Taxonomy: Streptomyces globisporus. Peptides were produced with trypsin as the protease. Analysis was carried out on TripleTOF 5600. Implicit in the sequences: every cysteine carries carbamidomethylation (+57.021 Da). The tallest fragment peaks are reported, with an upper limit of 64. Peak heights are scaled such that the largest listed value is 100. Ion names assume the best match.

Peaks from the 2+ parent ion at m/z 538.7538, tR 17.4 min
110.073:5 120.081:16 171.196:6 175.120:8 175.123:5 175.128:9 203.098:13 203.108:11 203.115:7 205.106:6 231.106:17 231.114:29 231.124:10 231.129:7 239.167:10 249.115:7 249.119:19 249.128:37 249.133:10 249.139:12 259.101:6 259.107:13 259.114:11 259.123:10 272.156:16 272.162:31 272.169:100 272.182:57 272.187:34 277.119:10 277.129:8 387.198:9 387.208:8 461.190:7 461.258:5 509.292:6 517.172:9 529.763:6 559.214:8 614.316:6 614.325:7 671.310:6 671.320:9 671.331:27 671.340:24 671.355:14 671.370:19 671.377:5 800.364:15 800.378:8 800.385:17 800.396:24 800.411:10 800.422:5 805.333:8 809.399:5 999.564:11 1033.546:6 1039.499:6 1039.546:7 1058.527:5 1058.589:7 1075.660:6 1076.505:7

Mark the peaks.
175.120	y1
272.169	y2
387.198	y3
614.325	y5
671.340	y6
800.385	y7
277.119	b2
805.333	b7
259.107	b2-H2O
559.214	b5-H2O
249.119	a2
1076.505	parent
120.081	Imm-F

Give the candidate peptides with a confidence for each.
EFEGNLDPR
Match probability: 0.99
Runners-up: none found

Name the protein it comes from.
Multifunctional 2-oxoglutarate metabolism enzyme (D3105_07050, A0A423V3M8), residues 670 to 678; number of other genes with the same peptide: 1.

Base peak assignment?
What appears at m/z 272.169 is y2, namely the last 2 residues (PR), charge 1+.

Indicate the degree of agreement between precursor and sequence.
The error is -0.4 ppm relative to the theoretical m/z of 538.7540.

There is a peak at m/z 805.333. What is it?
m/z 805.333 is assigned as b7, that is, the first 7 residues (EFEGNLD), charge 1+.